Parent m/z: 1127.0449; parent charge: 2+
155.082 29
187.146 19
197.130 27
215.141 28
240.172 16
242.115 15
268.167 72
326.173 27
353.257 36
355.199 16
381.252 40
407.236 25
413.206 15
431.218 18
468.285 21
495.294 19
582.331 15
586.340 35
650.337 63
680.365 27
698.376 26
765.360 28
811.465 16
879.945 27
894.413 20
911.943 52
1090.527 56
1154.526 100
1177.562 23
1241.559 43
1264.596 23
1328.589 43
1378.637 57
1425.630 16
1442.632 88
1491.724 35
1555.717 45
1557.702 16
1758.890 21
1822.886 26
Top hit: LTESPGLINSSPYEDGWM(ox)IK
Confidence in the match: very high
Mods: oxidation on M18; Calculated monoisotopic mass: 2252.0671 Da; Mass error: +3.6 ppm; Explained intensity: 92%; Cleavages seen: 11 of 19; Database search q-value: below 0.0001; Observed mass: 2252.075 Da; Residues whose order the peaks leave open: L1-T2, E3-S4, P5-L7, P12-Y13, G16-W17, M18-K20
Annotation:
155.08 → internal PG
187.15 → a2
197.13 → b2-H2O
215.14 → b2
242.12 → internal SPG
268.17 → internal PGL
326.17 → b3-H2O
355.20 → internal SPGL
381.25 → internal PGLI
407.24 → y3
413.21 → b4-H2O
431.22 → b4
495.29 → internal PGLIN
582.33 → internal PGLINS
586.34 → y5-CH4SO
650.34 → y5
680.37 → b7-H2O
698.38 → b7
765.36 → y6
811.47 → b8
879.95 → y16-CH4SO++
894.41 → y7
911.94 → y16++
1090.53 → y9-CH4SO
1154.53 → y9
1177.56 → y10-CH4SO
1241.56 → y10
1264.60 → y11-CH4SO
1328.59 → y11
1378.64 → y12-CH4SO
1442.63 → y12
1491.72 → y13-CH4SO
1555.72 → y13
1758.89 → y16-CH4SO
1822.89 → y16

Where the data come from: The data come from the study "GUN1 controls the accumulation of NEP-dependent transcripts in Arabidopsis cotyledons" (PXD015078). Species sampled: Arabidopsis thaliana. Sample details: strain: Col-0; genotype: wild type; material: seedlings (cotyledons); treatment: lincomycin; time: 6 days after sowing; extract: soluble protein fraction. The digesting enzyme was trypsin. Recorded on Q Exactive.